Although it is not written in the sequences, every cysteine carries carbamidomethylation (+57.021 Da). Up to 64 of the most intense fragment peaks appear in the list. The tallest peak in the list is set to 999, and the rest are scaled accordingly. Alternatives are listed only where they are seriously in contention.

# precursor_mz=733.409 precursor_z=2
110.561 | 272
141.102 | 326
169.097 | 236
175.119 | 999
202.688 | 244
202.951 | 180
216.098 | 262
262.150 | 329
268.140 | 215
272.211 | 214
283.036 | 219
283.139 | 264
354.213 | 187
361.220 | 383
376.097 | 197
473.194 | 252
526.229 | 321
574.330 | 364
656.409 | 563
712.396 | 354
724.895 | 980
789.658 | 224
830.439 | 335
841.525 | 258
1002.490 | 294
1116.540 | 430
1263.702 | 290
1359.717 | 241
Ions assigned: y_1+ (175.119); parent-NH3++ (724.895); y_6+ (656.409); b_4+ (526.229); y_8+ (841.525); b_2+ (268.140)
Assignment: (-17.03)-QREEVGKPTAVIR
Probability: 0.90
Chemical formula: C63H108N20O20
Calculated mass: 1464.8049 Da
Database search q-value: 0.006
Protein match: Dihydropyrimidinase (DPYS, A0A671VFD2)
Location: 474-486
Species: Sparus aurata
Residues the ladder does not order: Q1-R2, G6-K7, P8-I12
Likely co-fragmented peptide: TNETGAAAAEPANGDQQNVVSR, charge 3, m/z 734.01; its peaks: b_2+ (216.098); y_2+ (262.150); y_3+ (361.220); y_5+ (574.330); y_9+ (1002.490); y_10+ (1116.540)

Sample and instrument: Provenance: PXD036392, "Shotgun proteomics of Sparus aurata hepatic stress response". Derived from Sparus aurata. Sample conditions: material: liver; trial: hypoxia; time: 48 h. The digestion used trypsin. The spectra were recorded on Q Exactive.